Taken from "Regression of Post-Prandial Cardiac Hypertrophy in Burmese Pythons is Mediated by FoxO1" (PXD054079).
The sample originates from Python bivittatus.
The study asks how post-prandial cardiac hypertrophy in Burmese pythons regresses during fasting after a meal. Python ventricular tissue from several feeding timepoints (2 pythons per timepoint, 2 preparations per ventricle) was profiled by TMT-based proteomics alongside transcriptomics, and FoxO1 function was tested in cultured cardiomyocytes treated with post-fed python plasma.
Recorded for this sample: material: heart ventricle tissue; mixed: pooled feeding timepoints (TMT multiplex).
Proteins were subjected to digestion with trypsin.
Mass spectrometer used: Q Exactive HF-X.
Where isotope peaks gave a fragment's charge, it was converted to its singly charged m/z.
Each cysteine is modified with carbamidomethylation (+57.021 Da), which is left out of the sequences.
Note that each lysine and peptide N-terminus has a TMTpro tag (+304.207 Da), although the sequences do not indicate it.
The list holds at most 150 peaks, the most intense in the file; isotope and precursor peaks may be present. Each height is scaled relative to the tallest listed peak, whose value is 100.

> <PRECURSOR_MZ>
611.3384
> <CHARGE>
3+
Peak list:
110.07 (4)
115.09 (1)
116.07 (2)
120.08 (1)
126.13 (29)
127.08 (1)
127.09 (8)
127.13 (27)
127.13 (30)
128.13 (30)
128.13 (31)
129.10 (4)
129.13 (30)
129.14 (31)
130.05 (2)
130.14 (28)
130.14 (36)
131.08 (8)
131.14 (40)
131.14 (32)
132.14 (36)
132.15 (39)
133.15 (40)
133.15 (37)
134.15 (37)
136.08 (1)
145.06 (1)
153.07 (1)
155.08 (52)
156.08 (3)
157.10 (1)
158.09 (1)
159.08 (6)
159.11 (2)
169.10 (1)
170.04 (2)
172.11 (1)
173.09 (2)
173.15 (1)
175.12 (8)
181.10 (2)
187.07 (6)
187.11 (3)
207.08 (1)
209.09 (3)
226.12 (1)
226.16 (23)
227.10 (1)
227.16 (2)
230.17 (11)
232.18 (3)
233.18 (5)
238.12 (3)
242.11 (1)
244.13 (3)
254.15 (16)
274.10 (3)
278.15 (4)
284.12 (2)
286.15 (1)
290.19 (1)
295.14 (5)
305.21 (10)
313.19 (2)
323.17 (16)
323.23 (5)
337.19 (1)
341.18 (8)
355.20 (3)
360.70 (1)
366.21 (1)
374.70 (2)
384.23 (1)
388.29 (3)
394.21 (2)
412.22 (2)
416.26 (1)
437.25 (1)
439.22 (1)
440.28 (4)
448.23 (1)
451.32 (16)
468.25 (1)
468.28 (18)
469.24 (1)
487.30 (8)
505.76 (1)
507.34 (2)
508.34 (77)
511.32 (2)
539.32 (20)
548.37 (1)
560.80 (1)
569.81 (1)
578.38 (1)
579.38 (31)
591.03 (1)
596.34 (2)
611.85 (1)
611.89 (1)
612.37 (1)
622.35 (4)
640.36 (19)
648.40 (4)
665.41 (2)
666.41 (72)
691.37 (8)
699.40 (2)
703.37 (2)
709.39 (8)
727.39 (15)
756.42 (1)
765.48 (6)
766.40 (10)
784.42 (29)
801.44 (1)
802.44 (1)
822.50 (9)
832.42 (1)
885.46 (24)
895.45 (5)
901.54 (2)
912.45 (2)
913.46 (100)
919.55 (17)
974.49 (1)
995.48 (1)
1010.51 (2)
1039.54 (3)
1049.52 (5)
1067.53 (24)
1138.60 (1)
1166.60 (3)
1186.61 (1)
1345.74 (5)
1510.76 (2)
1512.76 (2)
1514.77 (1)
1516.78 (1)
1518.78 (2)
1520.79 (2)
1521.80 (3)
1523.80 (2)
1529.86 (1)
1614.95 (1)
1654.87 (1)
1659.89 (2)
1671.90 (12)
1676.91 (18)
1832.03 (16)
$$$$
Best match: YATSGEPGVSAGK, probability 99%
Monoisotopic mass: 1830.9973 Da
Precursor mass error: -2.1 ppm
Share of listed intensity explained: 83%
Cleavages seen: 12 of 12
Species: Python bivittatus
Observed mass: 1830.993 Da
Peak identities:
913.46 b6
508.34 y2
666.41 y4
155.08 PG internal
131.14 reporter ion
133.15 reporter ion
132.15 reporter ion
133.15 reporter ion
134.15 reporter ion
132.14 reporter ion
130.14 reporter ion
131.14 reporter ion
579.38 y3
129.14 reporter ion
128.13 reporter ion
127.13 reporter ion
129.13 reporter ion
128.13 reporter ion
784.42 b5
126.13 reporter ion
130.14 reporter ion
127.13 reporter ion
885.46 a6
1067.53 b8
539.32 b2
640.36 b3
468.28 b1
919.55 y7
254.15 PGV internal
451.32 y1
727.39 b4
766.40 b5-H2O
305.21 tag ion
822.50 y6
127.09 PG-CO internal
341.18 PGVS internal
709.39 b4-H2O
131.08 SA-CO internal
187.07 GE internal
765.48 y5
159.08 SA internal
895.45 b6-H2O
1049.52 b8-H2O
622.35 b3-H2O
129.10 GV-CO internal
440.28 a1
648.40 y4-H2O
274.10 SGE internal
187.11 VS internal
1166.60 b9
209.09 EP-H2O internal
1039.54 a8
244.13 GVS internal
156.08 PG internal isotope
284.12 GEP internal
1010.51 b7
511.32 a2
901.54 y7-H2O
412.22 PGVSA internal
173.09 AT internal
699.40 a4
159.11 VS-CO internal
136.08 imm. Y
226.12 GVS-H2O internal
169.10 VS-H2O internal
227.10 EP internal
145.06 SG internal
290.19 y3^2+
756.42 a5
157.10 GV internal
1138.60 a9
469.24 PGVSAG internal